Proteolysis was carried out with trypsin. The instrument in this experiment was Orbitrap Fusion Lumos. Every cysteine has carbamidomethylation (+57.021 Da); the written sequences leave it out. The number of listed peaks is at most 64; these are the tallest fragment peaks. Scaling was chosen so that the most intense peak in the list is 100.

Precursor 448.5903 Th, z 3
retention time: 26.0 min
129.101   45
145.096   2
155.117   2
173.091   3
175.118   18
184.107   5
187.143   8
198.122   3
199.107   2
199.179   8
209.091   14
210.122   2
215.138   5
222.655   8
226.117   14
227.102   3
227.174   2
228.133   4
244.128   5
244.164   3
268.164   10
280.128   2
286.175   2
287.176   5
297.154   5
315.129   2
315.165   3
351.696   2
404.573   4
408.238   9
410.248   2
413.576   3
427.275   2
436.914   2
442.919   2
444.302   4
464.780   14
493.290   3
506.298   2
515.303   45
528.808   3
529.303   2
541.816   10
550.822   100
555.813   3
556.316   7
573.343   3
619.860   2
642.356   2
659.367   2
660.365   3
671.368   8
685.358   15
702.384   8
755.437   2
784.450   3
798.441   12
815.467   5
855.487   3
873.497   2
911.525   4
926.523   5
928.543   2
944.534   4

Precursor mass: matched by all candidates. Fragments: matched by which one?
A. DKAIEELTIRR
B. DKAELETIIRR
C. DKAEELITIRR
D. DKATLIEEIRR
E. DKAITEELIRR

D, sequence DKATLIEEIRR. Matches among the b and y ions: 7 for A, 7 for B, 7 for C, 14 for D and 10 for E.

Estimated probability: 99%
Fragment annotation: int(AT-CO) (145.096), int(AT) (173.091), y1+ (175.118), int(TL-CO) (187.143), int(LI-CO) (199.179), int(TL) (215.138), y3++ (222.655), b2-H2O+ (226.117), b2-NH3+ (227.102), int(LI) (227.174), b2+ (244.128), int(ATL-H2O) (268.164), int(ATL) (286.175), y4++ (287.176), b3-H2O+ (297.154), b3+ (315.165), y5++ (351.696), y6++ (408.238), y10+++ (410.248), y3-NH3+ (427.275), parent-NH3+++ (442.919), y3+ (444.302), y7++ (464.780), y8-H2O++ (506.298), y8++ (515.303), y9-H2O++ (541.816), y9++ (550.822), y4-NH3+ (556.316), y4+ (573.343), y5-NH3+ (685.358), y5+ (702.384), y6-NH3+ (798.441), y6+ (815.467), y7-NH3+ (911.525)